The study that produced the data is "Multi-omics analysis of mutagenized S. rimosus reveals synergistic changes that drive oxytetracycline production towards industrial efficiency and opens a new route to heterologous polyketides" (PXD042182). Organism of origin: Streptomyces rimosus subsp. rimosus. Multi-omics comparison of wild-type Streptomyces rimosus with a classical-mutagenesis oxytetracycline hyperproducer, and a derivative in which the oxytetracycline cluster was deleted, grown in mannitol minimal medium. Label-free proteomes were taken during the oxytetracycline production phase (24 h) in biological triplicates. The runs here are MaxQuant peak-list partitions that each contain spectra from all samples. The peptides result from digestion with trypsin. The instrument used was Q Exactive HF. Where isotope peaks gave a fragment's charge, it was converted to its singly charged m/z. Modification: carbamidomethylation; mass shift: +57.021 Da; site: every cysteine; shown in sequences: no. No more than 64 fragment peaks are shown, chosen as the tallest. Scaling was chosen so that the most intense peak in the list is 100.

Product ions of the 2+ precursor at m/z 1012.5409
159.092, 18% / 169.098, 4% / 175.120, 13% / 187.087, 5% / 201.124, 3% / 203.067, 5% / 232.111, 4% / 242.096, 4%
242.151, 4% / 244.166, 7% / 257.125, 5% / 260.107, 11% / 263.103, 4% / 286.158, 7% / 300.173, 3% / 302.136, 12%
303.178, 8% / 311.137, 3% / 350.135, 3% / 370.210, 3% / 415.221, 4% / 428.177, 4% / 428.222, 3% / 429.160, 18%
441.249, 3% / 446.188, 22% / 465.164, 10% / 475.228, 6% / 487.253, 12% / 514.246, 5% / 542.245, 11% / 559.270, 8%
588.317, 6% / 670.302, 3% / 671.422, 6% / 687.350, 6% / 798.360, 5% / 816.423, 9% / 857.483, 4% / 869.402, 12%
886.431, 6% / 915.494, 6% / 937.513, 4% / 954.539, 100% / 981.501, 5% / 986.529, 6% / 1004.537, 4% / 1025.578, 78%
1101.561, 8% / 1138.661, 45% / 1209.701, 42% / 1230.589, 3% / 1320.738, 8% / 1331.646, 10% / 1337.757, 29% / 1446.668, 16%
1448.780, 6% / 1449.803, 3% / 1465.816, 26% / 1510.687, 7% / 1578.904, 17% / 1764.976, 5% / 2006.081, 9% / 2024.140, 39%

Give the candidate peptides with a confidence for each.
QMWLQQAIAPGEINAVVR
Conf.: very high

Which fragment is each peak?
159.09 → Imm-W
169.10 → internal AP
175.12 → y1
232.11 → a2
242.10 → b2-H2O
242.15 → internal LQ
257.13 → internal QQ
260.11 → b2
300.17 → internal WL
370.21 → internal LQQ
428.18 → b3-H2O
429.16 → b3-NH3
441.25 → internal LQQA
446.19 → b3
542.25 → b4-NH3
559.27 → b4
670.30 → b5-NH3
671.42 → y6
798.36 → b6-NH3
857.48 → y8
869.40 → b7-NH3
886.43 → b7
937.51 → y9-NH3
954.54 → y9
981.50 → b8-H2O
1025.58 → y10
1138.66 → y11
1209.70 → y12
1320.74 → y13-NH3
1337.76 → y13
1448.78 → y14-NH3
1465.82 → y14
1578.90 → y15
1764.98 → y16

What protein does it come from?
Lipoprotein (SRIMR7_24565, A0ABY3Z5T6), residues 124 to 141.

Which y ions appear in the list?
y1, y6, y8, y9, y10, y11, y12, y13, y14, y15 and y16.